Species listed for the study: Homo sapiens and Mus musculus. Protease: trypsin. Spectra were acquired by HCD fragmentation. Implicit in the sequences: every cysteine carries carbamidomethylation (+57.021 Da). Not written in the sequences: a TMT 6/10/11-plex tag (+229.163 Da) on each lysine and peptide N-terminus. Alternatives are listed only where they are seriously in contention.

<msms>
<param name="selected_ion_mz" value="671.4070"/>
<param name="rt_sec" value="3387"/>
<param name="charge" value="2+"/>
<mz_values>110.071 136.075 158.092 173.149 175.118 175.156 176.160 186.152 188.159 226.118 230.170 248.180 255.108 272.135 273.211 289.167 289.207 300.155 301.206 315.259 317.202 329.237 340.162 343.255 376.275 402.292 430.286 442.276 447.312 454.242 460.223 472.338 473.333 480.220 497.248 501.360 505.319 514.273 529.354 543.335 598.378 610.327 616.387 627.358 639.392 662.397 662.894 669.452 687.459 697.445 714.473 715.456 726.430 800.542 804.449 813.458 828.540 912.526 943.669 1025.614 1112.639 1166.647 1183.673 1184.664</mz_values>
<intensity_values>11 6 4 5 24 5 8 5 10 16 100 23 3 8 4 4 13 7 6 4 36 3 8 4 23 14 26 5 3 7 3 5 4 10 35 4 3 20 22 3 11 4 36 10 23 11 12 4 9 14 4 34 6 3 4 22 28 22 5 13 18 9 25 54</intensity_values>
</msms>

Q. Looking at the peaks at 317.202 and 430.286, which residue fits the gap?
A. Gap 113.084: leucine or isoleucine (L/I), residue mass 113.084.

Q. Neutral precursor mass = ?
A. The m/z less the proton mass (1.00728), all multiplied by 2, is 1340.799 Da.

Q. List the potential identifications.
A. SIVSVLPQNR [very high]

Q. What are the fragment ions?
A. intact tag 230.170; b4 616.387; b1 317.202; y4-NH3 497.248; b5 715.456; b6 828.540; b2 430.286; y1 175.118; y8 912.526; y7 813.458; b3 529.354; y4 514.273; int PQ 226.118; b5-H2O 697.445; a2 402.292; a1 289.207; y9 1025.614; parent-NH3++ 662.894; b4-H2O 598.378; parent-H2O++ 662.397; y5 627.358; a5 687.459; int PQN 340.162; y2-NH3 272.135; y6 726.430; a3 501.360; y1-NH3 158.092; y5-NH3 610.327; a6 800.542

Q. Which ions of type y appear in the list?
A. y1, y4, y5, y6, y7, y8 and y9.

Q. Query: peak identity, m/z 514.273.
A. At m/z 514.273: y4, corresponding to the last 4 residues (PQNR), charge 1+.

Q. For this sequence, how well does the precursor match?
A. The calculated m/z comes out at 671.4062, for an error of +1.2 ppm.

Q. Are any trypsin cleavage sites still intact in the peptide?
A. No.